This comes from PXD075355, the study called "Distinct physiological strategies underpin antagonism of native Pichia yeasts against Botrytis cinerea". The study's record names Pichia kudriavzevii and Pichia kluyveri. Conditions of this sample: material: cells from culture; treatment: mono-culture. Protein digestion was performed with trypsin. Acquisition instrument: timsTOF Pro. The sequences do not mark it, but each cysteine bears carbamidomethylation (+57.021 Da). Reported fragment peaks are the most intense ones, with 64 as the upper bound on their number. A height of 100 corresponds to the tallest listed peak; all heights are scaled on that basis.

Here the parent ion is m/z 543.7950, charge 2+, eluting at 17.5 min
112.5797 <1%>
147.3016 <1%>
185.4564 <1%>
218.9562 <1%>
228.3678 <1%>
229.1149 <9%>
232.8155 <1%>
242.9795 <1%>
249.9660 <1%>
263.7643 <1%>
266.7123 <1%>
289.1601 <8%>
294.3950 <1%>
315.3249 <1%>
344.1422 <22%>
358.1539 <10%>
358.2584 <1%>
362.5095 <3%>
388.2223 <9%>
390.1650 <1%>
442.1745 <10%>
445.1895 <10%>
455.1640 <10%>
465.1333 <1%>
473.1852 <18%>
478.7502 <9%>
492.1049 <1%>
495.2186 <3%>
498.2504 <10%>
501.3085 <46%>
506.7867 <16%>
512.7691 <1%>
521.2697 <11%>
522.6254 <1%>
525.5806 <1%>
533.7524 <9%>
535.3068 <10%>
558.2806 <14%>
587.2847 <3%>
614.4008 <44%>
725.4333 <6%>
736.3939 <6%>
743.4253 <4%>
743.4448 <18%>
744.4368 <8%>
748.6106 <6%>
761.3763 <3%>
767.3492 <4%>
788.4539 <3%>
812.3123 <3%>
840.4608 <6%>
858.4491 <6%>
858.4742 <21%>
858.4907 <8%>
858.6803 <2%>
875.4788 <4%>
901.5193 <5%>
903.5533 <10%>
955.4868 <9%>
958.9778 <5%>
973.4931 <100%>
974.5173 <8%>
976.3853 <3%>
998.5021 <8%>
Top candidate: IDDELLVNR, probability 99%
PTMs: none
Precursor error: +3.5 ppm
Explained intensity: 58%
Bonds covered: 7 of 8
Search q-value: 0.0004
Source protein: Adenylate kinase (ADK1, A0AAV5QX00)
Protein's organism: Pichia kluyveri
Precursor neutral mass: 1085.575 Da
Order taken from the database: N8-R9
Peak assignments: 229.1149 is b2, 289.1601 is y2, 344.1422 is b3, 388.2223 is y3, 445.1895 is a4, 473.1852 is b4, 501.3085 is y4, 614.4008 is y5, 725.4333 is y6-H2O, 743.4448 is y6, 840.4608 is y7-H2O, 858.4742 is y7, 955.4868 is y8-H2O, 973.4931 is y8